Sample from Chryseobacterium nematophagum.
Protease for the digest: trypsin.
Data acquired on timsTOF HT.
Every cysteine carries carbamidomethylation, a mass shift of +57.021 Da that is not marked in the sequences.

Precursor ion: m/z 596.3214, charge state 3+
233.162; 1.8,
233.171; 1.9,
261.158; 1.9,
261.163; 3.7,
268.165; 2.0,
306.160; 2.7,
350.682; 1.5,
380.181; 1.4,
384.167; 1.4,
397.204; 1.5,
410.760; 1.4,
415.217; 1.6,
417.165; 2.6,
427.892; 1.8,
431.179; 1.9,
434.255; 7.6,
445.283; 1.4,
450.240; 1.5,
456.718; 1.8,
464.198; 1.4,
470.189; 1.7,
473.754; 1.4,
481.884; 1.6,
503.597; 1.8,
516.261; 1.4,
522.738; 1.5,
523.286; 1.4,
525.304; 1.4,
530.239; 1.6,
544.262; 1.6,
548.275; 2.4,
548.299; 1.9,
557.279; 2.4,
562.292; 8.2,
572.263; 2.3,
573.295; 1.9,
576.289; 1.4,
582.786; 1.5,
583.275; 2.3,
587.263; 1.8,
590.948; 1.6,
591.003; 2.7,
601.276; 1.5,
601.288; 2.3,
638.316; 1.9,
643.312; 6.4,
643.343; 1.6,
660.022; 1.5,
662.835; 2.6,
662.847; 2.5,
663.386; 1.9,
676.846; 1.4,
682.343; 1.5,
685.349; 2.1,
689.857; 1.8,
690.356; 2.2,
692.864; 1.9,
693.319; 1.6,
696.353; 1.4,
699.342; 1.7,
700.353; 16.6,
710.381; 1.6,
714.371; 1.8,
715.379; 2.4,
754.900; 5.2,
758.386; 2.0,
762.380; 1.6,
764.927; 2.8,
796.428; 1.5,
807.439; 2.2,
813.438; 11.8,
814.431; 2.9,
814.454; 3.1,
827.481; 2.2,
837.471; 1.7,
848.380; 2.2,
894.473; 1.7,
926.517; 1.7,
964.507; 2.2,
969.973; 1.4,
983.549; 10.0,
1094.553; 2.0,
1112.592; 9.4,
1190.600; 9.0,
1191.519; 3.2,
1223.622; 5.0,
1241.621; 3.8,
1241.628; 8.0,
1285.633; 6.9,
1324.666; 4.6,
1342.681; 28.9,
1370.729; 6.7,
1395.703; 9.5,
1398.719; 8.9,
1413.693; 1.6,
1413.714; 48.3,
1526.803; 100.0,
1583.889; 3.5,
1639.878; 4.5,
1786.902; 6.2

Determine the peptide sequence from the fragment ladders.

Precursor: m/z 596.3214; charge: 3+; neutral mass: 1785.942 Da.

Reading the y ions from the C-terminus, with water plus a proton (19.018) as the start:
y ion 434.255: +415.237 = a gap, left open
y ion 700.353: +266.098 = a gap (could be E + H, in either order)
y ion 813.438: +113.085 = L/I
y ion 926.517: +113.079 = L/I
y ion 983.549: +57.032 = G
y ion 1112.592: +129.043 = E
y ion 1241.628: +129.036 = E
y ion 1342.681: +101.053 = T
y ion 1413.714: +71.033 = A
y ion 1526.803: +113.089 = L/I
y ion 1639.878: +113.075 = L/I
Step from the final y ion to the whole peptide (MH+): 147.07 = F

b fragments, read from the N-terminus, starting with one proton (1.007):
b2 261.158: +260.151 = a gap (could be F + L/I, in either order)
b4 445.283: +184.125 = a gap (could be A + L/I, in either order)

That gives FLLATEEGLL(266.098 Da)(415.237 Da); these steps do not settle the rest. L = Leu or Ile.

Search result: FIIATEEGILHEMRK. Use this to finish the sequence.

266.098: HE, 266.102 by calculation
415.237: MRK, 415.237 by calculation
Peptide mass: 1785.945 Da (calculated).

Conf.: 99%
Peak annotations: 233.162 = a2, 261.158 = b2, 350.682 = y5(2+), 415.217 = internal IATE, 431.179 = internal ATEE, 434.255 = y3, 445.283 = b4, 548.275 = y9-NH3(2+), 662.835 = y11-H2O(2+), 682.343 = y5-H2O, 700.353 = y5, 754.900 = y13-H2O(2+), 796.428 = y6-NH3, 813.438 = y6, 926.517 = y7, 983.549 = y8, 1112.592 = y9, 1223.622 = y10-H2O, 1241.628 = y10, 1324.666 = y11-H2O, 1342.681 = y11, 1395.703 = y12-H2O, 1413.714 = y12, 1526.803 = y13, 1639.878 = y14